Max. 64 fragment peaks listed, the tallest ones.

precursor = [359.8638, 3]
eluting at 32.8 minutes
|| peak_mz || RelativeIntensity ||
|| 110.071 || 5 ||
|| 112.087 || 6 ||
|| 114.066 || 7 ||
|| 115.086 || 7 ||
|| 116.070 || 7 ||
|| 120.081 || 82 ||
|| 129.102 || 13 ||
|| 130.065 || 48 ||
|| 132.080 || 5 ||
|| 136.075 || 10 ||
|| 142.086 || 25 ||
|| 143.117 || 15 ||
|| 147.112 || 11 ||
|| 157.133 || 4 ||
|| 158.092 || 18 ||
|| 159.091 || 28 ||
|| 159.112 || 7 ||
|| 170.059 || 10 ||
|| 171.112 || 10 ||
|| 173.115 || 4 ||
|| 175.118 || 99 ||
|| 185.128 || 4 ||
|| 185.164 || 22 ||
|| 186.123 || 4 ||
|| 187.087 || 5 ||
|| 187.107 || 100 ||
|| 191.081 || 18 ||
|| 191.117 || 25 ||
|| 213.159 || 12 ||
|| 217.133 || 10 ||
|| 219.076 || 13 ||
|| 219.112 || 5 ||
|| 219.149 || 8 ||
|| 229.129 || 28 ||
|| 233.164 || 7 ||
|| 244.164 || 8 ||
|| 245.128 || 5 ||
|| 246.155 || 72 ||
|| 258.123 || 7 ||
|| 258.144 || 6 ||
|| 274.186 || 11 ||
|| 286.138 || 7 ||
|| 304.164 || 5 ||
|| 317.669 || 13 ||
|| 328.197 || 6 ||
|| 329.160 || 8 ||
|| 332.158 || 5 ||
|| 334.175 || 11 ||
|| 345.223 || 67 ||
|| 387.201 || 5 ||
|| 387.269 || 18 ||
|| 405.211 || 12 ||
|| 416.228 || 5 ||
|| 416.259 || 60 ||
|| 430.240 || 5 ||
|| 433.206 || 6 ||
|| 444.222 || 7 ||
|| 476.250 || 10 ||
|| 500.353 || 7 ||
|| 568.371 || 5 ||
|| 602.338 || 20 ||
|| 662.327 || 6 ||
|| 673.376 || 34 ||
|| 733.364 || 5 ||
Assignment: AFK[Carboxymethyl]AWAVAR
Confidence: fair, 75%
Competing matches: other (speculative, 25%)
Neutral mass: 1076.570 Da
Matched peaks: 175.118 -> y1, 120.081 -> immonium F, 246.155 -> y2, 345.223 -> y3, 416.259 -> y4, 673.376 -> y6, 229.129 -> y2-17, 159.091 -> immonium W, 191.117 -> a2, 602.338 -> y5, 158.092 -> y1-17, 143.117 -> int(AV-28), 405.211 -> b3, 334.175 -> int(FK[Carboxymethyl]), 171.112 -> int(AV), 476.250 -> b4, 329.160 -> int(AWA), 444.222 -> int(K[Carboxymethyl]AW), 258.123 -> int(AW), 112.087 -> immonium R-17, 258.144 -> int(K[Carboxymethyl]A), 662.327 -> b5, 328.197 -> y3-17, 430.240 -> y7^2+, 733.364 -> b6, 219.112 -> b2, 387.201 -> b3-18, 173.115 -> y3^2+

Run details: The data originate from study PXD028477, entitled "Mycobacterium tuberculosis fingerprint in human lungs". Species in the dataset: Homo sapiens and Mycobacterium tuberculosis H37Rv. The sample: material: exhaled breath condensate; extract: total protein, trypsin digest. Cleavage enzyme: trypsin. Source instrument: Q Exactive HF-X.